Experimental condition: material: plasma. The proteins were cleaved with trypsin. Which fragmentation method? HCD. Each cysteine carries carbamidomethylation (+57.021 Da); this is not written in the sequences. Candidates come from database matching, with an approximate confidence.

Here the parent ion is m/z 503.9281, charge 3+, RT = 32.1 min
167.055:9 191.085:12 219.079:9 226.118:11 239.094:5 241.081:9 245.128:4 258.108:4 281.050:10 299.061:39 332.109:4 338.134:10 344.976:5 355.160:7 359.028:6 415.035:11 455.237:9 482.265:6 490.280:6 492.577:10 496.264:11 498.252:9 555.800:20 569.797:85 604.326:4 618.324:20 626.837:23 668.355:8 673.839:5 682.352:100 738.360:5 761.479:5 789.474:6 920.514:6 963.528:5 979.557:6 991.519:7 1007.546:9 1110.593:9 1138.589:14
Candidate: MSMKIRPFFPQQ
Certainty: high
Modified residues: none
Elemental formula: C69H108N18O16S2
Error: -0.5 ppm
Share of listed intensity explained: 58%
Bond coverage: 5 of 11
Ions assigned: 219.079 b2 | 991.519 b8 | 496.264 b8 2+ | 1138.589 b9 | 569.797 b9 2+ | 618.324 b10 2+ | 682.352 b11 2+ | 258.108 y2-NH3 | 355.160 y3-NH3 | 332.109 b3-H2O | 673.839 b11-NH3 2+ | 191.085 a2 | 963.528 a8 | 1110.593 a9 | 498.252 parent-NH3 3+ | 226.118 int. PQ | 245.128 int. PF